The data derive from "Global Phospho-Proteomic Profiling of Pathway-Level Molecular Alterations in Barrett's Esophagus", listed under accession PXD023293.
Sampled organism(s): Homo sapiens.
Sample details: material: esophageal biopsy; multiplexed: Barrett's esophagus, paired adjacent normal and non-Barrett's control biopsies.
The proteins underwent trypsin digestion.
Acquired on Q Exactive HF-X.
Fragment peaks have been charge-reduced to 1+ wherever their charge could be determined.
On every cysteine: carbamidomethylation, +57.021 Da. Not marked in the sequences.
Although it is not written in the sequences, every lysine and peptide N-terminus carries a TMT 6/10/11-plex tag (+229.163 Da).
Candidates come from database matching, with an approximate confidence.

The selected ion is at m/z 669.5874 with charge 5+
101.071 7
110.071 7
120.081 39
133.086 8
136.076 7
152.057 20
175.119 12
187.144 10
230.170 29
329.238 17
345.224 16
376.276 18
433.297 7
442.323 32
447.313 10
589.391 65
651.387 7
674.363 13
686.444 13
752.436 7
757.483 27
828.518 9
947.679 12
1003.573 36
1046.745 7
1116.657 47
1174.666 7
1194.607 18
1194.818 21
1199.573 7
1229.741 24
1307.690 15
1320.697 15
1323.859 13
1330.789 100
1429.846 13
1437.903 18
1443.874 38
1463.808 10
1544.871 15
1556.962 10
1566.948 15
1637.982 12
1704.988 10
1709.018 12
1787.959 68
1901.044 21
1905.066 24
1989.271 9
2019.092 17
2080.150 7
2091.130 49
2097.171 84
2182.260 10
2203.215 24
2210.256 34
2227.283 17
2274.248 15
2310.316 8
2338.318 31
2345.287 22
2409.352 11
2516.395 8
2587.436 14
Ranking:
#1 VIFPAAEDKDQDLITIIGKEDAVR [99%]
Intensity explained: 59%
Bond coverage: 16 of 23
From protein: Vigilin (HDLBP, Q00341)
Organism: Homo sapiens
Neutral mass: 3342.901 Da
Assignments: 1330.789 = y10, 2097.171 = b15-H2O, 1787.959 = b12, 589.391 = b3, 1116.657 = y8, 120.081 = immonium F, 1443.874 = y11, 1003.573 = y7, 2210.256 = b16-H2O, 442.323 = b2, 230.170 = intact tag, 757.483 = b5, 1229.741 = y9, 1901.044 = b13, 329.238 = b1, 345.224 = y3, 1544.871 = b10, 2587.436 = y19, 686.444 = b4, 1429.846 = b9, 175.119 = y1, 1556.962 = y12, 828.518 = b6, 2516.395 = y18, 101.071 = immonium Q